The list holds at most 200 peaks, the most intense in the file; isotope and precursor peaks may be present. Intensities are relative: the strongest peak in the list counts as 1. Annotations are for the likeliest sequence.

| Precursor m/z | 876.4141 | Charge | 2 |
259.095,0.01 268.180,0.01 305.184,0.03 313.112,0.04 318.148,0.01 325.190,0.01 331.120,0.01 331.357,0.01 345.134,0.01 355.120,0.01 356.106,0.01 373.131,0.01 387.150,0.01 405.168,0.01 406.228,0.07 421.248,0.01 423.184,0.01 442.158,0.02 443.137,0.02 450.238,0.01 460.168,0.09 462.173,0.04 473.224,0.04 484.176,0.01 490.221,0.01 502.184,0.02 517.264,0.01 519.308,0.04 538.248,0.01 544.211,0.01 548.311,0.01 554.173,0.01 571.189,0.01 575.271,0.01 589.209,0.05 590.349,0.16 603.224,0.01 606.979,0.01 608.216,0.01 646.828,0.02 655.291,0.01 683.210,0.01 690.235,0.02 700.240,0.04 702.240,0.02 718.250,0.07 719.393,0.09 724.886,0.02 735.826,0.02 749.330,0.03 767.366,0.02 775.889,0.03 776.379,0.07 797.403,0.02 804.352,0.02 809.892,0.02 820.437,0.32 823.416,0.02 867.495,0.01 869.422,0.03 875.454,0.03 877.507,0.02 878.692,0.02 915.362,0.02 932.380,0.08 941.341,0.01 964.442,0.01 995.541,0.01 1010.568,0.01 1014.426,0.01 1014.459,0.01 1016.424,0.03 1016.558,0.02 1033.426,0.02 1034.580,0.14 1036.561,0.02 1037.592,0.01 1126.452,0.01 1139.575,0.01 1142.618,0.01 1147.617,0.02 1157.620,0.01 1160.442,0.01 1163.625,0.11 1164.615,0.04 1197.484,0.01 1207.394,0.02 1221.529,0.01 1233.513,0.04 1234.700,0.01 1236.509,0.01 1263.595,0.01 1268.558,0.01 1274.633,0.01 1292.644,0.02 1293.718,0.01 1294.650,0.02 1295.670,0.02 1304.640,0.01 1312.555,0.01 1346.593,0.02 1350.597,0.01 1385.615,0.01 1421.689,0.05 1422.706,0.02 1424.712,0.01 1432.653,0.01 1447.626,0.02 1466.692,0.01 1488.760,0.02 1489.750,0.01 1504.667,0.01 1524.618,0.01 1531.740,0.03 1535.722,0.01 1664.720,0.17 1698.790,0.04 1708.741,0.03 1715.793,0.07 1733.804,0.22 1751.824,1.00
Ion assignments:
305.184: y3 +SAK
406.228: y4 +T
519.308: y5 +L
590.349: y6 +A
719.393: y7 +E
820.437: y8 +T
1034.580: y9 +K[hydroxyisobutyryl]
1163.625: y10 +E
1292.644: y11 +E
646.828: y11(2+)
1421.689: y12 +E
331.120: b3 +DSQ
460.168: b4 +E
589.209: b5 +E
718.250: b6 +E
932.380: b7 +K[hydroxyisobutyryl]
1033.426: b8 +T
1233.513: b10 +EA
1346.593: b11 +L
1447.626: b12 +T
1016.558: y9-H2O
1274.633: y11-H2O
1531.740: y13-H2O
809.892: y14-H2O(2+)
313.112: b3-H2O
442.158: b4-H2O
443.137: b4-NH3
571.189: b5-H2O
700.240: b6-H2O
915.362: b7-NH3
1016.424: b8-NH3
387.150: internal QEE
473.224: internal EEK[hydroxyisobutyryl]
Proposed peptide: DSQEEEK[hydroxyisobutyryl]TEALTSAK (prob. 90%)
Mods: hydroxyisobutyrylation on K7 | Monoisotopic mass: 1750.8109 Da | Matched intensity: 39% | Cleavages seen: 10 of 14 | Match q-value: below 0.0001 | Measured neutral mass: 1750.814 Da

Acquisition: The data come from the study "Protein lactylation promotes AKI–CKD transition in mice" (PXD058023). The specimen is from Mus musculus. Conditions of this sample: material: kidney. Protease used: trypsin. The peptides were measured on timsTOF Pro. Note that fragments of known charge are reported as if singly charged.